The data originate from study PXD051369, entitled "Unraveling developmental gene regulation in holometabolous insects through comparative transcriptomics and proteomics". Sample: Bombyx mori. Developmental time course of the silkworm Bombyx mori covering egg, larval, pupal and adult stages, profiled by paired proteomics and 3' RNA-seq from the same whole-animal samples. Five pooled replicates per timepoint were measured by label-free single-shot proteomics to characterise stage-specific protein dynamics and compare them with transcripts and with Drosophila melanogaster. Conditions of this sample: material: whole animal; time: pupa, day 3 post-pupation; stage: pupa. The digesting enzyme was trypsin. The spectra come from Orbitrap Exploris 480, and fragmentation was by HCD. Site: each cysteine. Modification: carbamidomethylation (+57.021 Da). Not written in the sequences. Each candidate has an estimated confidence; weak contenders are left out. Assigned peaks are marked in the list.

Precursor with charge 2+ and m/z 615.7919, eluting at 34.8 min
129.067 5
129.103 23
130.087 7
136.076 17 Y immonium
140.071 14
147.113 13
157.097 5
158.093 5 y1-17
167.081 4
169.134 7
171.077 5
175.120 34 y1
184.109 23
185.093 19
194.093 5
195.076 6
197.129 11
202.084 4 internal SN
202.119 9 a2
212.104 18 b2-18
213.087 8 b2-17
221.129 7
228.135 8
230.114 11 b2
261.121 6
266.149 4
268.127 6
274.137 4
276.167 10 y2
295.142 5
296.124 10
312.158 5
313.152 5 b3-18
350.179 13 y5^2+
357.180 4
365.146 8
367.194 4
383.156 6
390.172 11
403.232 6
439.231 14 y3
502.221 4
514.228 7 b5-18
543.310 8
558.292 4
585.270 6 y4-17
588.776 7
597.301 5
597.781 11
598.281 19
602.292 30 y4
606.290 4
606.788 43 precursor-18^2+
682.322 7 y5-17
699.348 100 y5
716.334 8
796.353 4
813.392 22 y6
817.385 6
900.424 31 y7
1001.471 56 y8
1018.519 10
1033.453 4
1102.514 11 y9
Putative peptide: QTTSNPYYTR
Confidence: very high
Other contenders: none
Modified residues: none
Monoisotopic mass: 1229.5677 Da
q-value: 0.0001
Order not shown by the fragments: none